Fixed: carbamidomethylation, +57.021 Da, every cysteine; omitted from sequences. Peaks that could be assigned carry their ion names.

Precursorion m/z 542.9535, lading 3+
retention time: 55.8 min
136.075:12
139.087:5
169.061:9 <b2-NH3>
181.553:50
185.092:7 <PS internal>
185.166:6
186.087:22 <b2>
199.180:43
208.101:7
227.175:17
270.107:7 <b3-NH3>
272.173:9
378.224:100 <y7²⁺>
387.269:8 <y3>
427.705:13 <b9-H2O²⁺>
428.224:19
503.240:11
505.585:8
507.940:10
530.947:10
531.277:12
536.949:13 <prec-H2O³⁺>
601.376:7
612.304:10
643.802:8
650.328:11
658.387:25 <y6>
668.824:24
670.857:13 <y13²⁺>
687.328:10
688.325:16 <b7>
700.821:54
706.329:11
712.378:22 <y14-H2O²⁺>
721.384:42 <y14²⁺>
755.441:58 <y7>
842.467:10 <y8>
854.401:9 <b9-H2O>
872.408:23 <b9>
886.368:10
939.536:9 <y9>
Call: GQTGKDTPSPGDVVLR, high, 99%
Elemental formula: C68H115N21O25 | Calculated monoisotopic mass: 1625.8373 Da | Explained intensity: 53% | Backbone bonds with an ion: 7 of 15 | Protein: Bridging integrator 2 (Bin2, D3Z6Q9) | Position in protein: 372-387 | Species: Mus musculus | Order taken from the database: G1-Q2, G4-T7, G11-V13, V14-R16

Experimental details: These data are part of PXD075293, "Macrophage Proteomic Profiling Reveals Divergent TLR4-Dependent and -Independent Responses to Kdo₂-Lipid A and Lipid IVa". This one is from Mus musculus. Sample conditions: strain: immortalized bone-marrow-derived macrophages (iBMDM); material: cells; genotype: AOAH knockout; treatment: Pam3CSK4 priming then transfected Kdo2-lipid A (double stimulation); time: 6 h priming then 24 h transfection. The proteins had been digested by trypsin. MS instrument: LTQ Orbitrap Elite | fragmentation: HCD.